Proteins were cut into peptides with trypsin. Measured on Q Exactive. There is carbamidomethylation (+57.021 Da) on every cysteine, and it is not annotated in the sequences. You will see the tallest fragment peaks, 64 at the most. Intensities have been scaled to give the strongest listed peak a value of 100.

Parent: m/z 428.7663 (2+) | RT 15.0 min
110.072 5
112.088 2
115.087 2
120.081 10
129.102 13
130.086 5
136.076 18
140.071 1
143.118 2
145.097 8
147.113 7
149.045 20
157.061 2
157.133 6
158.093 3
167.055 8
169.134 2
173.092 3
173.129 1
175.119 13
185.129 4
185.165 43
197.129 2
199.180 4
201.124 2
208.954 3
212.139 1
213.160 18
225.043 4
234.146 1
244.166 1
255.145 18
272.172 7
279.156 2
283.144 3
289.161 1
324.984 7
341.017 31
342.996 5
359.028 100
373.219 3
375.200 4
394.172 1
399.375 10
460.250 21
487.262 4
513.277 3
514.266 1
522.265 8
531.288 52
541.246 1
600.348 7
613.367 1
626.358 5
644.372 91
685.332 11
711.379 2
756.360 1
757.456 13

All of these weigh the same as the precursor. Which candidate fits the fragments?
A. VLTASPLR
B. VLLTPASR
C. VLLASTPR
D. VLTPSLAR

C (VLLASTPR). How many b and y ions match? 4 for A, 5 for B, 8 for C and 4 for D.

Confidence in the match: 0.99
Ion assignments: imm R-NH3 (112.088), internal LA-CO (157.133), y1-NH3 (158.093), y1 (175.119), internal LA (185.129), a2 (185.165), b2 (213.160), y2-NH3 (255.145), y2 (272.172), y3 (373.219), y4 (460.250), y5-H2O (513.277), y5-NH3 (514.266), y5 (531.288), y6-H2O (626.358), y6 (644.372), y7 (757.456)